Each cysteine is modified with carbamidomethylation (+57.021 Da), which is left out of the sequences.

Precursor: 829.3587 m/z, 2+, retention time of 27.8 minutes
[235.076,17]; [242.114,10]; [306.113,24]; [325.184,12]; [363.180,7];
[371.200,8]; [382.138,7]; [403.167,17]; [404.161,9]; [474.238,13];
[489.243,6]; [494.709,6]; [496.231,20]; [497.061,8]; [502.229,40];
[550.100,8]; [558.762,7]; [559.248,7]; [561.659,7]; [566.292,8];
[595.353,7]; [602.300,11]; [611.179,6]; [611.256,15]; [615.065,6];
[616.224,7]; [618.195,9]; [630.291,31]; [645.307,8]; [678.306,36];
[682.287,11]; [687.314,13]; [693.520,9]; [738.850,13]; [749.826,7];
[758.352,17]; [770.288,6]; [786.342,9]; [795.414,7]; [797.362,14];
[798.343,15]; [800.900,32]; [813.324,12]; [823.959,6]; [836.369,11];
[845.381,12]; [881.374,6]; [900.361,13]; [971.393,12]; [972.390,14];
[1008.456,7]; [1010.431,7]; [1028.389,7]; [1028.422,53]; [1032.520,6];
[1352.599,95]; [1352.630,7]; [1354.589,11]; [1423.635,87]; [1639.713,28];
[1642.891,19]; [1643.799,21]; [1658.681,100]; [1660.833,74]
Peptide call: SM[+15.9949]APVGAGASMADMM[+15.9949]AK
Confidence in the match: 55%
Could also be: SM[+15.9949]APVGAGASMADM[+15.9949]MAK, 45%
Protein: Translation initiation factor IF-2 (infB, Q9AC25)
Position in protein: 782-798
Precursor neutral mass: 1656.703 Da
What each peak is, assuming the first: 1352.599 y14, 1423.635 y15, 1028.422 y10, 502.229 b5, 630.291 b7, 306.113 b3, 496.231 y4, 403.167 b4, 235.076 b2, 758.352 b9, 611.256 y5, 797.362 p-64^2, 972.390 y9 M+1, 900.361 y8, 687.314 b8, 474.238 a5, 971.393 y9, 813.324 y7, 325.184 int APVG, 845.381 b10, 602.300 a7, 682.287 y6, 242.114 b3-64, 566.292 b7-64, 559.248 b6

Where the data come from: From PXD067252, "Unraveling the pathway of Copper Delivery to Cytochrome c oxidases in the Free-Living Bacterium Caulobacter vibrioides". Source organism: Caulobacter vibrioides NA1000. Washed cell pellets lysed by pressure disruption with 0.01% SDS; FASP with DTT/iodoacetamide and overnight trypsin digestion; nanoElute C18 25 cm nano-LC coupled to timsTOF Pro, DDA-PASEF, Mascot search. Conditions of this sample: strain: NA1000; material: whole cells. Enzymatic digestion was performed using trypsin. Spectra were acquired on timsTOF Pro.